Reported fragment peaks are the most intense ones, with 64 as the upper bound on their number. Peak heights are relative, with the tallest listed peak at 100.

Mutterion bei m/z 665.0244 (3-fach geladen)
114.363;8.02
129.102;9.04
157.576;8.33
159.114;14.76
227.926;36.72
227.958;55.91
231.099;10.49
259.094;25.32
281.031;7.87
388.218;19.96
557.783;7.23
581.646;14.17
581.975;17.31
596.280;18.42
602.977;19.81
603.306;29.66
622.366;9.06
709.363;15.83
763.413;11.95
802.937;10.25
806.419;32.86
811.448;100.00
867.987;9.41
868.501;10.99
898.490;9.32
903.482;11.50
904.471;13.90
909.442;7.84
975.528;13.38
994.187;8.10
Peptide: EELPSLRPAPPPISGGGYR (confidence 90%)
Modifications: none
Formula: C89H141N25O27
Protein: Fibrinogen beta chain (Fgb, G5BML3)
Species: Heterocephalus glaber
Order not shown by the fragments: P4-P10, S14-R19
Labelled peaks:
- 811.448: y_16++
- 806.419: y_8
- 259.094: b_2
- 596.280: y_6
- 709.363: y_7
- 975.528: b_9-H2O
- 903.482: y_9
- 231.099: a_2
- 802.937: y_16-NH3++
- 867.987: y_17++
- 622.366: internal-PSLRPA

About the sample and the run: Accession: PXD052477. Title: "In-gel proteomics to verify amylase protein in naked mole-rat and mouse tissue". Species listed for the study: Mus musculus and Heterocephalus glaber. Conditions of this sample: extract: in-gel tryptic digest. Digestion was done with trypsin. Spectra were acquired by HCD fragmentation; the instrument was Orbitrap Exploris 480.